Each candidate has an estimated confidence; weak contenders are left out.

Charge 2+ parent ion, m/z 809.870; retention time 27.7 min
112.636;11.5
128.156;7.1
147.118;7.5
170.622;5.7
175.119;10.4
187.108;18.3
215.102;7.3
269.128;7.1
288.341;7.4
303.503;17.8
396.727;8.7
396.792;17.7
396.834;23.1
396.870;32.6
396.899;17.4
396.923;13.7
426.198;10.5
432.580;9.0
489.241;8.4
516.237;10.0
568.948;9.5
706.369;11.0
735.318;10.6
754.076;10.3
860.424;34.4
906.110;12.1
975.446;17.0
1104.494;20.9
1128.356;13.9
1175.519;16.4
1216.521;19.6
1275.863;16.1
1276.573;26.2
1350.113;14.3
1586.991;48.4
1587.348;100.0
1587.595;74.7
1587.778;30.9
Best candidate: DVQTAEDAQTAANER, firm, 99%
Mods: none | Monoisotopic mass: 1617.7231 Da | Matched intensity: 23% | Cleavages seen: 8 of 14
Peak annotations:
112.636;11.5 [?]
128.156;7.1 [?]
147.118;7.5 [?]
170.622;5.7 [?]
175.119;10.4 [y1]
187.108;18.3 [a2]
215.102;7.3 [b2]
269.128;7.1 [?]
288.341;7.4 [?]
303.503;17.8 [?]
396.727;8.7 [?]
396.792;17.7 [?]
396.834;23.1 [?]
396.870;32.6 [?]
396.899;17.4 [?]
396.923;13.7 [?]
426.198;10.5 [b4-H2O]
432.580;9.0 [?]
489.241;8.4 [y4]
516.237;10.0 [?]
568.948;9.5 [?]
706.369;11.0 [?]
735.318;10.6 [?]
754.076;10.3 [?]
860.424;34.4 [y8]
906.110;12.1 [?]
975.446;17.0 [y9]
1104.494;20.9 [y10]
1128.356;13.9 [?]
1175.519;16.4 [y11]
1216.521;19.6 [?]
1275.863;16.1 [?]
1276.573;26.2 [y12]
1350.113;14.3 [?]
1586.991;48.4 [?]
1587.348;100.0 [?]
1587.595;74.7 [?]
1587.778;30.9 [?]

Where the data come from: The sample was obtained from Schistosoma mansoni. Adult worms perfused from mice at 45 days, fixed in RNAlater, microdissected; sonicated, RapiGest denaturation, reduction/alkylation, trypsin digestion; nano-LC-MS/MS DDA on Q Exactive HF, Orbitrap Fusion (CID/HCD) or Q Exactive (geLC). The enzyme used for digestion was trypsin.